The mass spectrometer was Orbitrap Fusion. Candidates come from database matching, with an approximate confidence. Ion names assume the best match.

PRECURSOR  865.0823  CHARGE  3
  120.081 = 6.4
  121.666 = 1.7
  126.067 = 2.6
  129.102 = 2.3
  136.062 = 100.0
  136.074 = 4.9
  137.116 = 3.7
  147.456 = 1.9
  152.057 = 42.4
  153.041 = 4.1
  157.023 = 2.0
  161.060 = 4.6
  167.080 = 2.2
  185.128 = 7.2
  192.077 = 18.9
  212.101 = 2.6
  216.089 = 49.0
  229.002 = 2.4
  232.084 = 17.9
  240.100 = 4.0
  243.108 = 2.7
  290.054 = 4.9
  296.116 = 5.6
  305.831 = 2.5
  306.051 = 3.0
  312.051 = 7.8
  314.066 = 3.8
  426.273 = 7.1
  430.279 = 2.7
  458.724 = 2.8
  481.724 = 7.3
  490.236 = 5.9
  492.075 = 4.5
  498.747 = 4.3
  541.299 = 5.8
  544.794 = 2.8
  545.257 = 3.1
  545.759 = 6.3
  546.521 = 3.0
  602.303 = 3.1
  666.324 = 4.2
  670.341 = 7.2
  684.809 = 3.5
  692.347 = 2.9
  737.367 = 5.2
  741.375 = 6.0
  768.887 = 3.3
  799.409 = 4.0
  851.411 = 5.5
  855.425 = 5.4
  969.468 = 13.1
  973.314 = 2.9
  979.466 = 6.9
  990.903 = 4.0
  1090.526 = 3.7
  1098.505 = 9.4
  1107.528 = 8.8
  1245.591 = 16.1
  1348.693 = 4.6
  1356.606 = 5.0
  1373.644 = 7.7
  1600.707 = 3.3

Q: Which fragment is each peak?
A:
y10 1245.591
y8 969.468
y9 1098.505
b10 1107.528
y11 1373.644
b9-NH3++ 481.724
y5 670.341
y1 185.128
y3 426.273
b9 979.466
F immonium 120.081
b10-NH3++ 545.759
y6 741.375
b9++ 490.236
y4 541.299
b8 851.411
y7 855.425
b7 737.367
y11-NH3 1356.606
b12 1348.693
b6 666.324
b10-H2O++ 545.257
b11-NH3++ 602.303

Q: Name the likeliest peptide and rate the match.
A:
  GTQLHEANQQLQFENNAEDLQR(+10), 99%